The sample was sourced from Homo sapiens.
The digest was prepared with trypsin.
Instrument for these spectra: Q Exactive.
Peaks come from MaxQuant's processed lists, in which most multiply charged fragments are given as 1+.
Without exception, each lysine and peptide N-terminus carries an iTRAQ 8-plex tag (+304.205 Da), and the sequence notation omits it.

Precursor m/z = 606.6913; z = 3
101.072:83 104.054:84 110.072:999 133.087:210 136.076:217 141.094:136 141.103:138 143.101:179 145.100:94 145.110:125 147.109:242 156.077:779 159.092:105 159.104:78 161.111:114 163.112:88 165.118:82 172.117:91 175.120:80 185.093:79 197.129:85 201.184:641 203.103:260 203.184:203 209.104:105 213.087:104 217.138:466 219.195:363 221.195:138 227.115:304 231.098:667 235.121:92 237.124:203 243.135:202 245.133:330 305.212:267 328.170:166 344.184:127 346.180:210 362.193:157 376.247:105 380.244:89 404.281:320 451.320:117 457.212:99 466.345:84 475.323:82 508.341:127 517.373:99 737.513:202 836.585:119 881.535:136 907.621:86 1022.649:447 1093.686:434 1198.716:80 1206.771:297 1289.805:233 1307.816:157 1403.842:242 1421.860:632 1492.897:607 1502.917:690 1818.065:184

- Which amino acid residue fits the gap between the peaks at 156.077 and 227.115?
  Observed 71.038, residue mass 71.037, matched to alanine (A).

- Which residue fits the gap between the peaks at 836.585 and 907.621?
  Observed 71.036, residue mass 71.037, matched to alanine (A).

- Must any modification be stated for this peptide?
  No, nothing to report.

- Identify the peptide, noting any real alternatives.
  KVADALTNAVAH
Assignment confidence: very high, 99%
Other possibilities: nothing close

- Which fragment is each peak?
  immonium H 110.072
y1 156.077
b8 1421.860
b9 1492.897
b4 1022.649
b5 1093.686
y2 227.115
b6 1206.771
intact tag 305.212
b8-H2O 1403.842
b7-H2O 1289.805
b1 737.513
precursor 1818.065
y10 3+ 328.170
b7 1307.816
b2 836.585
y2-H2O 209.104
b3 907.621